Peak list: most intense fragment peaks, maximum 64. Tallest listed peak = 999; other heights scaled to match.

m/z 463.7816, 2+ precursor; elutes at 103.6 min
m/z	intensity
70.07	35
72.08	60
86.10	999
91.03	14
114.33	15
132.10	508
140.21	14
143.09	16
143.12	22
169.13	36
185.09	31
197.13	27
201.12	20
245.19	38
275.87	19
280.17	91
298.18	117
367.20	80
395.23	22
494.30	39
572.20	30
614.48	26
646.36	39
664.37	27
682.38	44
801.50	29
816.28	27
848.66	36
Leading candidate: SPLPVTSLL
Confidence: 50%
Next best: SPLPVTSLI [50%]
These differ only by I and L, which have the same mass.
Peak assignments under the best match:
70.07: P immonium
72.08: V immonium
86.10: L/I immonium
132.10: y1
169.13: int. PV-CO
185.09: b2
197.13: int. PV
201.12: int. VT
245.19: y2
280.17: b3-H2O
298.18: b3
395.23: b4
494.30: b5
664.37: b7-H2O
682.38: b7

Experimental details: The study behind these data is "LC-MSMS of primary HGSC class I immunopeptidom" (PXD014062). This sample is of Homo sapiens origin. Recorded for this sample: material: ovarian tumor tissue; clinical group: high-grade serous ovarian carcinoma; extract: MHC class I immunoprecipitated peptides (W6/32). Digestion: none; peptides measured without protease treatment. The mass spectrometer used for acquisition was Q Exactive HF.